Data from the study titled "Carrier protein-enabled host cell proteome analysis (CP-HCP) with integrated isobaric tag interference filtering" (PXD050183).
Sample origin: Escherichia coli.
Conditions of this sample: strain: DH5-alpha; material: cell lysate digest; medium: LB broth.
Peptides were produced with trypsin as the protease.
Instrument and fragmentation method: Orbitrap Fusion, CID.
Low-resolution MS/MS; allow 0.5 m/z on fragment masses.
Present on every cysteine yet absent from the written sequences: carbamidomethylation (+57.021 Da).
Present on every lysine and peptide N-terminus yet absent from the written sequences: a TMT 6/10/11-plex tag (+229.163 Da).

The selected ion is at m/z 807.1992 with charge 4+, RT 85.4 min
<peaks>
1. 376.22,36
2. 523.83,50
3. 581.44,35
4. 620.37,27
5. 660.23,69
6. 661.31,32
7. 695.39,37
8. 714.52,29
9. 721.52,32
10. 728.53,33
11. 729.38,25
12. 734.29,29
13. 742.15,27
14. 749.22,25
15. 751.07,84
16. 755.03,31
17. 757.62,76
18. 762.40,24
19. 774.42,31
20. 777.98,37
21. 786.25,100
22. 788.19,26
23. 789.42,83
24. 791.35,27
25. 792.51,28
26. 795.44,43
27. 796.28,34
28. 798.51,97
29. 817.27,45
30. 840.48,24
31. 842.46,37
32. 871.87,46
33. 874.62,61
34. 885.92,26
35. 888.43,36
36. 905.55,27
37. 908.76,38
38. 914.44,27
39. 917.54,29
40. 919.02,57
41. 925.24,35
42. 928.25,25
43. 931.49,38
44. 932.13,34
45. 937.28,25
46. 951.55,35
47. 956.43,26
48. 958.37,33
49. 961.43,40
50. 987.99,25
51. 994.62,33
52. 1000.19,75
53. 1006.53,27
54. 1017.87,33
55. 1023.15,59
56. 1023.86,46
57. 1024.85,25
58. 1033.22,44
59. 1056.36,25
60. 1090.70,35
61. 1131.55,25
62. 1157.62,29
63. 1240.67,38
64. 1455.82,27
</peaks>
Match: VLESAIANAEHNDGADIDDLKVTK
Estimated probability: 99%
Next best: -
Calculated monoisotopic mass: 3224.7497 Da | Backbone bonds with an ion: 10 of 23 | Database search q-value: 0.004 | Protein match: Large ribosomal subunit protein uL22 (rplV, P61177) | Location: 50-73 | Taxon: Escherichia coli | Observed mass: 3224.768 Da
Ion assignments:
* 376.22 = y1
* 874.62 = y12++
* 931.49 = y13++
* 1000.19 = y14++
* 885.92 = y21+++
* 842.46 = b6
* 919.02 = b16++
* 1033.22 = b18++
* 1090.70 = b19++
* 917.54 = b22+++